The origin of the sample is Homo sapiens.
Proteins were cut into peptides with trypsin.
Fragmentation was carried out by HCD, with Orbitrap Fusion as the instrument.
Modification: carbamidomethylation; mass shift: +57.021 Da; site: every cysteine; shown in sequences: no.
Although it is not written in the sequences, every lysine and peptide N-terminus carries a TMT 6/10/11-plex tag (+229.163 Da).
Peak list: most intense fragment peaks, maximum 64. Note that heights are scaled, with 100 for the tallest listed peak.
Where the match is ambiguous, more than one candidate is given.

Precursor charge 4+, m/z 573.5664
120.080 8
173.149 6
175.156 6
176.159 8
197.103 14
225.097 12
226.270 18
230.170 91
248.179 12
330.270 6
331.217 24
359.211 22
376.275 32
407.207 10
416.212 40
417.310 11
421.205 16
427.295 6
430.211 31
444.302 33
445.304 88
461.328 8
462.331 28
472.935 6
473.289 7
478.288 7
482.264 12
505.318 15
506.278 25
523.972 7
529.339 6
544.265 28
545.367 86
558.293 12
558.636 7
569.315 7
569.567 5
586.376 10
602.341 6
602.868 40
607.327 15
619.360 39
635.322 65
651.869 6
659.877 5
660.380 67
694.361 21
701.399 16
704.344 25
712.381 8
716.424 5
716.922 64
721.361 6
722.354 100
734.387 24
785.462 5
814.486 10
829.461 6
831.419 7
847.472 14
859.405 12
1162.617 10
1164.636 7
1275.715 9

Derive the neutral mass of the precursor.
Mass (neutral) 2290.236 Da, computed as (m/z − 1.00728) × 4.

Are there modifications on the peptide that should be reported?
No, none.

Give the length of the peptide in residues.
It contains 13 residues.

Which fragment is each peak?
120.08 imm F
197.10 internal SH-CO
225.10 internal SH
230.17 intact tag
331.22 a1+
359.21 b1+
376.28 y1+
421.21 b5-H2O++
430.21 b5++
473.29 internal DK
478.29 y8+++
482.26 b8+++
505.32 y2+
506.28 b2+
523.97 y9+++
544.27 b7++
569.32 prec-NH3++++
569.57 prec-NH3++++ isotope
586.38 internal LDK
602.87 y6++
607.33 a3+
619.36 y3+
635.32 b3+
651.87 y7-NH3++
660.38 y7++
694.36 a4+
701.40 internal DKLD
704.34 b4-H2O+
716.92 y8++
722.35 b4+
734.39 y4+
829.46 y5-H2O+
831.42 a5+
847.47 y5+
859.41 b5+

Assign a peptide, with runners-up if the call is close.
EFESHLDKLDNEK (99%)

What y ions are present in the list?
y1, y2, y3, y4, y5, y6, y7, y8 and y9.